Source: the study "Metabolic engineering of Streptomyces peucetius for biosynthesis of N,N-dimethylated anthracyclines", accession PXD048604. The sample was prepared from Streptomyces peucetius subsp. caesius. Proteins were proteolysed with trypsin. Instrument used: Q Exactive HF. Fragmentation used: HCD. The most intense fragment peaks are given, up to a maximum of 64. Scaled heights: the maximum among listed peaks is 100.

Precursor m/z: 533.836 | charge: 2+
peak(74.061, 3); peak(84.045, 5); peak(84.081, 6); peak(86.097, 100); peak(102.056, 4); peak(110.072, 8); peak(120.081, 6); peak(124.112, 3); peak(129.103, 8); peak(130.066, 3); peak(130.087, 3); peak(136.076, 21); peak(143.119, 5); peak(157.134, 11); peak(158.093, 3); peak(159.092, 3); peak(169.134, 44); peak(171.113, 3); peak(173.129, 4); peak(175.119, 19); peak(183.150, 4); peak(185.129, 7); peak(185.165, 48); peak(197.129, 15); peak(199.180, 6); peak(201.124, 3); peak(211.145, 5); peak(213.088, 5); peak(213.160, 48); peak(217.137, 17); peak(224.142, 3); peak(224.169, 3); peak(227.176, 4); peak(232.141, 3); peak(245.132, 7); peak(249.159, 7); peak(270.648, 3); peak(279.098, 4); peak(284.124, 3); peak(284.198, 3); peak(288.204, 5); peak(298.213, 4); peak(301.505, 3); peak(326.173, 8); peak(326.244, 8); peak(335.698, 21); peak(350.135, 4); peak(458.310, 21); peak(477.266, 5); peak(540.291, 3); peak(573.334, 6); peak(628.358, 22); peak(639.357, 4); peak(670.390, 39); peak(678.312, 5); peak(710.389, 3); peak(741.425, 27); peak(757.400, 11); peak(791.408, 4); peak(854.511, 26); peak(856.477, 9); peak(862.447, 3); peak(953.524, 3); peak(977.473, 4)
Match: VLIAPDAVLR (confident, 99%)
Modifications: none | Chemical formula: C49H87N13O13 | Theoretical neutral mass: 1065.6546 Da | Explained intensity: 60% | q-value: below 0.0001 | Protein: Glycosyltransferase (OGH68_13800, A0ABY6I629) | Protein positions: 259-268 | Residues whose order the peaks leave open: V1-L2, A7-V8
Fragment assignments: 175.119 [y1]; 288.204 [y2]; 458.310 [y4]; 573.334 [y5]; 670.390 [y6]; 335.698 [y6++]; 741.425 [y7]; 854.511 [y8]; 213.160 [b2]; 326.244 [b3]; 158.093 [y1-NH3]; 185.165 [a2]; 143.119 [AV-CO internal]; 157.134 [IA-CO internal]; 171.113 [AV internal]; 185.129 [IA internal]; 199.180 [LI-CO internal]; 213.088 [PD internal]; 227.176 [LI internal]; 284.124 [APD internal]; 284.198 [AVL internal]; 298.213 [LIA internal]; 86.097 [imm. L/I]